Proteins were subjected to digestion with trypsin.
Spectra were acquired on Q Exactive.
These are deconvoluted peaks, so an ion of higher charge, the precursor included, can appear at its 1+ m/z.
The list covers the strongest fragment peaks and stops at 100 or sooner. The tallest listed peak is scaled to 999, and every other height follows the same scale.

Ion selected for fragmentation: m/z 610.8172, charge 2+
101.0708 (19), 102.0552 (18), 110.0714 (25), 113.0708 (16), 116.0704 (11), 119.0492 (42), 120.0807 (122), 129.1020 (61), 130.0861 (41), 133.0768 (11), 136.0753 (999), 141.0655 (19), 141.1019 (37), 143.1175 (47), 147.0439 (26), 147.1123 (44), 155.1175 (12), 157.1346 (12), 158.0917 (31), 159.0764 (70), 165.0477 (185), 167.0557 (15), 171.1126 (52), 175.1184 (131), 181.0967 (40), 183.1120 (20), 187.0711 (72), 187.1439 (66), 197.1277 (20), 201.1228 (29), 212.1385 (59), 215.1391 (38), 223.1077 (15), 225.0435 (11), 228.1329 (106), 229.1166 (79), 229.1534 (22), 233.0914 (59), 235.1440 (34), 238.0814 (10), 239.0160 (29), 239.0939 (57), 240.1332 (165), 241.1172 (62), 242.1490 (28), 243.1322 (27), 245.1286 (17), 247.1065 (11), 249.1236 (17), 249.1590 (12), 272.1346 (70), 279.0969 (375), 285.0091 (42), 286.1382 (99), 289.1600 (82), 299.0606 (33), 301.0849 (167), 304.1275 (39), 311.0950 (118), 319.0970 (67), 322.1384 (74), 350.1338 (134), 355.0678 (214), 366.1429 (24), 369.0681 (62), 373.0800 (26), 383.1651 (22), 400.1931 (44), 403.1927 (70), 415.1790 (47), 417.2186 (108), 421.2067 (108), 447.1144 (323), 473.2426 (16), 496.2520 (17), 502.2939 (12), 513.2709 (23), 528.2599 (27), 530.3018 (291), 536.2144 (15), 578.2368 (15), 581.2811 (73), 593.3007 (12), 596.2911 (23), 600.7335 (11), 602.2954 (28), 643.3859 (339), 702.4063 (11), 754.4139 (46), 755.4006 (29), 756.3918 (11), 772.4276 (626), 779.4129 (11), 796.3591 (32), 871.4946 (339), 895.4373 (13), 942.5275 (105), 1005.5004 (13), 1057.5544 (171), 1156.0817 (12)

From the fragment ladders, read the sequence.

Neutral mass 1219.620 Da (precursor m/z 610.8172, 2+).

y series read C-terminus first; origin at water plus a proton (19.018):
y1 175.1184: +156.1006 = R
y2 289.1600: +114.0416 = N
y3 417.2186: +128.0586 = Q
y4 530.3018: +113.0832 = L/I
y5 643.3859: +113.0841 = L/I
y6 772.4276: +129.0417 = E
y7 871.4946: +99.0670 = V
y8 942.5275: +71.0329 = A
y9 1057.5544: +115.0269 = maybe D
Subtract the last y ion from the whole peptide (MH+): 163.07 = Y

The b series goes from the N-terminus, and its starting value is a proton (1.007):
b2 279.0969: +278.0896 = possibly D + Y, or F + M, or M + M(+15.99)
b3 350.1338: +71.0369 = A
b5 578.2368: +228.1030 = possibly D + L/I, or E + V, or M + P, or N + N

These steps get as far as Y[115.0269]AVELLQNR, leaving the gaps open. Leu and Ile weigh the same, so both are written L.

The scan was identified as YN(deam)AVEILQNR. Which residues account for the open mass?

115.0269 = N(deam) (calculated 115.027)
The peptide's calculated mass is 1219.620 Da.

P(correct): 99%
Annotation: 101.0708 is Q immonium | 102.0552 is E immonium | 136.0753 is Y immonium | 143.1175 is AV-CO internal | 158.0917 is y(1)-NH3 | 159.0764 is N(deam)A-CO internal | 171.1126 is AV internal | 175.1184 is y(1) | 187.0711 is N(deam)A internal | 201.1228 is VE-CO internal | 215.1391 is EI-CO internal | 229.1166 is VE internal | 242.1490 is LQ internal | 243.1322 is EI internal | 272.1346 is y(2)-NH3 | 279.0969 is b(2) | 286.1382 is N(deam)AV internal | 289.1600 is y(2) | 322.1384 is a(3) | 350.1338 is b(3) | 400.1931 is y(3)-NH3 | 415.1790 is N(deam)AVE internal | 417.2186 is y(3) | 513.2709 is y(4)-NH3 | 530.3018 is y(4) | 578.2368 is b(5) | 602.2954 is p-NH3++ | 643.3859 is y(5) | 754.4139 is y(6)-H2O | 755.4006 is y(6)-NH3 | 772.4276 is y(6) | 871.4946 is y(7) | 942.5275 is y(8) | 1057.5544 is y(9)